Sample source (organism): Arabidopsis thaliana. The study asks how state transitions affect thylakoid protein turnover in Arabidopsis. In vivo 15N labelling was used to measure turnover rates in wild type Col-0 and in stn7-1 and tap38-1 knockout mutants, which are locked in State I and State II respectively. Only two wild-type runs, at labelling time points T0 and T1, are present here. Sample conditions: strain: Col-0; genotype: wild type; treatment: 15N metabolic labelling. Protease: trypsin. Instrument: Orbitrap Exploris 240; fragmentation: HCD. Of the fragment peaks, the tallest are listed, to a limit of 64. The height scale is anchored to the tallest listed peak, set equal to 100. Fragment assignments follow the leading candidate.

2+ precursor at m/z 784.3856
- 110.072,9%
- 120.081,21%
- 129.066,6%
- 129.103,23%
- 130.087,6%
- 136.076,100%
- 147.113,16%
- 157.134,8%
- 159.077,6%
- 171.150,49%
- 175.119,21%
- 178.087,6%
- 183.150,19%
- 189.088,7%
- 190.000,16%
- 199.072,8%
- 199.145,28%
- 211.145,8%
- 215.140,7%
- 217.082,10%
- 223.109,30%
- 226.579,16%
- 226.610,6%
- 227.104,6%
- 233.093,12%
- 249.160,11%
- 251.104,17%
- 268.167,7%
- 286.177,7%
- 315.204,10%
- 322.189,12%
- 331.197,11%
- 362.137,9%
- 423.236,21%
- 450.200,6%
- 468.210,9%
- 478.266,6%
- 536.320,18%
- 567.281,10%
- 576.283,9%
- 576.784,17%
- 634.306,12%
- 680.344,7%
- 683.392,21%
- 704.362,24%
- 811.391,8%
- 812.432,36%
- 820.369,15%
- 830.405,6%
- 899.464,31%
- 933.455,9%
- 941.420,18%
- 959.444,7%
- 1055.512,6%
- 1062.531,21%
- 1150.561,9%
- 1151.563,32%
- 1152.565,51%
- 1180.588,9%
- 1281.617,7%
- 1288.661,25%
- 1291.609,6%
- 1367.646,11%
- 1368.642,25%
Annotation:
147.113  y1
634.306  y6
820.369  y8
933.455  y9
1291.609  y13
129.103  y1-H2O
130.087  y1-NH3
249.160  a2
136.076  imm(Y)
Peptide matches: {"IYDATAIGEPMAMGK": "probable, 90%"}
Modified residues: none
Chemical formula: C68H110N16O22S2
Share of listed intensity explained: 20%
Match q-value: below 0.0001
Measured neutral mass: 1566.757 Da
Residues the ladder does not order: I1-Y2, D3-A6, G8-E9, P10-G14